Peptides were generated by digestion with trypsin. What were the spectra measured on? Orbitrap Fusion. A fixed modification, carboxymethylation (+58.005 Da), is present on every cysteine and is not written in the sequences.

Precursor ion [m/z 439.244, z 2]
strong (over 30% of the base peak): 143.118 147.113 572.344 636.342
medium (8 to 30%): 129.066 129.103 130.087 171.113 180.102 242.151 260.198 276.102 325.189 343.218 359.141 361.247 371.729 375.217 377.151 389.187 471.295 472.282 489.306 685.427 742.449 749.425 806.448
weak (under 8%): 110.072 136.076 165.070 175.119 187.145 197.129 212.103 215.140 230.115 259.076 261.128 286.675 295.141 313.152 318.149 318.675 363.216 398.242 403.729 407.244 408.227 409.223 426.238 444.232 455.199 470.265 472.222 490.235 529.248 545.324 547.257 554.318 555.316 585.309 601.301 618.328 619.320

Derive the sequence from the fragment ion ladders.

The 2+ precursor at m/z 439.244 corresponds to a neutral mass of 876.473 Da.

Take water plus a proton (19.018) as the start and read the y series from the C-terminus:
y1 147.113: +128.095 = K
y2 260.198: +113.085 = L/I
y3 361.247: +101.049 = T
y4 489.306: +128.059 = Q
y6 749.425: +260.119 = a gap that could be L/I + M(+15.99), or P + Y
The whole peptide (MH+) lies 128.06 above the last y ion, matching Q

Reading the b ions from the N-terminus, with a proton (1.007) as the start:
b2 276.102: +275.095 = a gap that could be M(+15.99) + Q
b3 389.187: +113.085 = L/I

The complement of y 749.425 lies 147.04 from b 276.102: M(+15.99)

The peptide comes out as QM[Oxidation]LQTLK, calculated mass 876.474 Da. Caveat: nothing in these steps tells L from I.

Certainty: 99%
What each peak is: 129.103 (y(1)-H2O) | 130.087 (y(1)-NH3) | 147.113 (y(1)) | 212.103 (b(2)-CH4SO) | 259.076 (b(2)-NH3) | 260.198 (y(2)) | 276.102 (b(2)) | 325.189 (b(3)-CH4SO) | 343.218 (y(6)-CH4SO++) | 361.247 (y(3)) | 375.217 (y(6)++) | 389.187 (b(3)) | 407.244 (p-CH4SO++) | 471.295 (y(4)-H2O) | 472.282 (y(4)-NH3) | 489.306 (y(4)) | 490.235 (internal M[Oxidation]LQT) | 685.427 (y(6)-CH4SO) | 749.425 (y(6))